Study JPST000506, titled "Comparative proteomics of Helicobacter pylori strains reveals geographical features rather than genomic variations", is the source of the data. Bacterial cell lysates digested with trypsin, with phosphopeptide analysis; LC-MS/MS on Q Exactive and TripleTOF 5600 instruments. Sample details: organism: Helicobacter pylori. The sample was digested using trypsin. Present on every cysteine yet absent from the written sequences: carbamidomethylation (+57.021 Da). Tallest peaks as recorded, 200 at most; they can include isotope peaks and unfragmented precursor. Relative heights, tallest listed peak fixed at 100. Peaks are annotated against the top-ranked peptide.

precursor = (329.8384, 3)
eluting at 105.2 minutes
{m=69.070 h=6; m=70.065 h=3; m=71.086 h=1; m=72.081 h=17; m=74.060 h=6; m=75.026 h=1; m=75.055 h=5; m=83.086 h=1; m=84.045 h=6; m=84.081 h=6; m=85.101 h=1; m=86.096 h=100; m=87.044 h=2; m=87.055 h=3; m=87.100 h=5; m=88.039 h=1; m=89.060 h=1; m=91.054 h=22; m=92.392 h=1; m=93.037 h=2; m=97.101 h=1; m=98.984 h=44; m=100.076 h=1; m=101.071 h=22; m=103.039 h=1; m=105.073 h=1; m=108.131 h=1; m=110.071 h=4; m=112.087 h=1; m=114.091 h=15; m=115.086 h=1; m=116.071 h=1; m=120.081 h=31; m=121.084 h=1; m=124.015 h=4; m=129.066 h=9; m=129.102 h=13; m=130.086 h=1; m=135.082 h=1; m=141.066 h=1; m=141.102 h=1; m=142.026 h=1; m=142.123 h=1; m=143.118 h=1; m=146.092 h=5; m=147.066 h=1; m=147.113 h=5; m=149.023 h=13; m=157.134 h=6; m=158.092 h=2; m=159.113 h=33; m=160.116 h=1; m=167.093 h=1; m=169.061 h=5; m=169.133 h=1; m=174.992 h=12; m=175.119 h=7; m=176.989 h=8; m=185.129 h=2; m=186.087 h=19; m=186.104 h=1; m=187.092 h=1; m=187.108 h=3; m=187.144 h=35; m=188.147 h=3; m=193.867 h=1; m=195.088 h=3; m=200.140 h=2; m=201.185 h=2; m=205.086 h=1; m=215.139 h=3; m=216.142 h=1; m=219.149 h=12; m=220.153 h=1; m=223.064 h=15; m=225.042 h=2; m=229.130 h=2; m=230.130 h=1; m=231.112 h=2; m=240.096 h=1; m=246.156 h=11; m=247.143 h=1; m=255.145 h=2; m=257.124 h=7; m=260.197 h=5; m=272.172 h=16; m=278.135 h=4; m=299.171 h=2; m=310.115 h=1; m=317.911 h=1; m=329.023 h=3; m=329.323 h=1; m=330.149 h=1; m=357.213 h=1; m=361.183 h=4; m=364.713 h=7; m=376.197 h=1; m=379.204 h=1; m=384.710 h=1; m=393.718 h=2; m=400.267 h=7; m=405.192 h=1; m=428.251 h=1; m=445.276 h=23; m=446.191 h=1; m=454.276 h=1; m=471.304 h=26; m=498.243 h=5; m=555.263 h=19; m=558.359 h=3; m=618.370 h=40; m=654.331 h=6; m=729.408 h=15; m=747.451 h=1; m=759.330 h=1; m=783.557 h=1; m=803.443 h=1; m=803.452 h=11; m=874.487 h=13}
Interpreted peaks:
a2+ 159.113
immonium F 120.081
y5+ 555.263
immonium V 72.081
y2+ 246.156
y1+ 175.119
y6+ 654.331
y4+ 498.243
y5++ 278.135
immonium H 110.071
y3+ 361.183
b2+ 187.108
y1-NH3+ 158.092
y2-NH3+ 229.130
a2+ isotope 160.116
immonium R-NH3 112.087
immonium F isotope 121.084
immonium D 88.039
Proposed sequence: SVFVGHDAR - high
Chemical formula: C43H66N14O13
Precursor mass error: -0.0 ppm
Bonds covered: 7 of 8
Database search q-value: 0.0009
Observed mass: 986.493 Da